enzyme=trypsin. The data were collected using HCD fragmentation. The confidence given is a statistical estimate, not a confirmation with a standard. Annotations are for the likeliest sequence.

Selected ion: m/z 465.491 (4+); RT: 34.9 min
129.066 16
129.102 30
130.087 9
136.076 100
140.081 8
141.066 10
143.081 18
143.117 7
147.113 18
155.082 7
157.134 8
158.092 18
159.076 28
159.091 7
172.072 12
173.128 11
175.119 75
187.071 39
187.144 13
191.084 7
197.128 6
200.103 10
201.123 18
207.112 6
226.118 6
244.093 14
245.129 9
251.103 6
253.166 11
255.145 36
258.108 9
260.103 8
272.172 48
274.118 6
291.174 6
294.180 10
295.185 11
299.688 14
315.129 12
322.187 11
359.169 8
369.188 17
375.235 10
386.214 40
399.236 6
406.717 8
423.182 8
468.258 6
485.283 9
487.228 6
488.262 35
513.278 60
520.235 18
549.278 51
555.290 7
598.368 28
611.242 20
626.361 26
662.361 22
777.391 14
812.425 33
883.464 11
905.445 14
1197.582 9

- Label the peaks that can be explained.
  175.119 [y1]; 272.172 [y2]; 386.214 [y3]; 549.278 [y4]; 662.361 [y5]; 777.391 [y6]; 905.445 [y8]; 399.236 [b3]; 513.278 [b4]; 626.361 [b5]; 812.425 [b7]; 406.717 [b7^2+]; 883.464 [b8]; 1197.582 [b12]; 158.092 [y1-NH3]; 255.145 [y2-NH3]; 369.188 [y3-NH3]; 253.166 [b2-NH3]; 485.283 [a4]; 598.368 [a5]; 129.066 [int. AG]; 143.081 [int. AA]; 159.076 [int. AD-CO]; 187.071 [int. AD]; 200.103 [int. AAG]; 244.093 [int. EN]; 258.108 [int. ADA]; 315.129 [int. DAAG]; 136.076 [imm. Y]

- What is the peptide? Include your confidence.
  1) IRENIADAAGADLYNPR: confident

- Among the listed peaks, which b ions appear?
  b3, b4, b5, b7, b8 and b12.

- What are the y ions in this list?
  y1, y2, y3, y4, y5, y6 and y8.

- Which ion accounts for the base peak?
  At m/z 136.076: imm. Y, corresponding to the immonium ion of tyrosine.

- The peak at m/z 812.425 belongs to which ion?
  m/z 812.425 is due to b7, that is, the first 7 residues (IRENIAD), charge 1+.